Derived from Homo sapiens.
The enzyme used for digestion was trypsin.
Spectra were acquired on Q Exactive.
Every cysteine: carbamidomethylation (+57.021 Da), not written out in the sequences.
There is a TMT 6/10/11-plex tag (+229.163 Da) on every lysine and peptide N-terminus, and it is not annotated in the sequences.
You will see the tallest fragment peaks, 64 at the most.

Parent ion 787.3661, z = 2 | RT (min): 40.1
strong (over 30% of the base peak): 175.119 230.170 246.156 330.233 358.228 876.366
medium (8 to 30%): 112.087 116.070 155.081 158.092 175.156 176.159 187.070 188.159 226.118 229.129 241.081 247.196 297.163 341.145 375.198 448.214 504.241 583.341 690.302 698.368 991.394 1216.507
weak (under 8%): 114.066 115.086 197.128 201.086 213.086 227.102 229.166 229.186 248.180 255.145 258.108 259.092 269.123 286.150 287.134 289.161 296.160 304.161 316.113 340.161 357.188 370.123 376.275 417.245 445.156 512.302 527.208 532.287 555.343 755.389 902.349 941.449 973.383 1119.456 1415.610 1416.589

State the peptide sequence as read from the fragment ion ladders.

The neutral mass calculated from the precursor m/z 787.3661 and charge 2+ is 1572.718 Da.

y series, reading in from the C-terminus, initial value water plus a proton (19.018):
y1 175.119: +156.101 = R
y2 246.156: +71.037 = A
y3 375.198: +129.042 = E
y4 504.241: +129.043 = E
y 690.302: +186.061 = a gap consistent with W, or A + D, or E + G
y 876.366: +186.064 = a gap consistent with W, or A + D, or E + G
y 991.394: +115.028 = a gap consistent with D
y 1119.456: +128.062 = a gap consistent with Q, or A + G
y 1216.507: +97.051 = P
Between the last y ion and the whole peptide (MH+): 357.22 = Q with the terminal +229.16

b series from the N-terminal end, starting value H+ (1.007):
b1 358.228: +357.221 = Q with the terminal +229.16
b3 512.302: +154.074 = a gap consistent with G + P
b4 583.341: +71.039 = A
b5 698.368: +115.027 = a gap consistent with D
b6 755.389: +57.021 = G
b 941.449: +186.060 = a gap consistent with W, or A + D, or E + G

Given the precursor mass, the b ion at 512.302 and the y ion at 1119.456 break bonds that are 57.03 apart: G
Given the precursor mass, the b ion at 755.389 and the y ion at 690.302 break bonds that are 129.04 apart: E
Given the precursor mass, the b ion at 941.449 and the y ion at 690.302 break bonds that are 57.02 apart: G
Given the precursor mass, the b ion at 941.449 and the y ion at 504.241 break bonds that are 129.04 apart: E

Combined: QPGA[115.027]GEGEEEAR. These steps give only the mass of each gap.

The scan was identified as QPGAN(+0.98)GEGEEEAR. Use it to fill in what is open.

115.027 Da is N(+0.98), whose residues add up to 115.027.
Peptide mass: 1572.722 Da (calculated).

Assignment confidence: 99%
Fragment matches:
230.17 cleaved tag
876.37 y8
175.12 y1
358.23 b1
330.23 a1
246.16 y2
158.09 y1-NH3
1216.51 y12
690.30 y6
112.09 imm(R-NH3)
991.39 y9
375.20 y3
155.08 internal PG
341.15 internal PGAN(+0.98)
229.13 y2-NH3
504.24 y4
187.07 internal AN(+0.98)
241.08 internal EE-H2O
698.37 b5
583.34 b4
226.12 internal PGA
512.30 b3
316.11 internal EGE
1119.46 y11
259.09 internal EE
527.21 internal PGAN(+0.98)GE
555.34 a4
201.09 internal EA
755.39 b6
973.38 y9-H2O
445.16 internal EGEE
357.19 y3-H2O
941.45 b8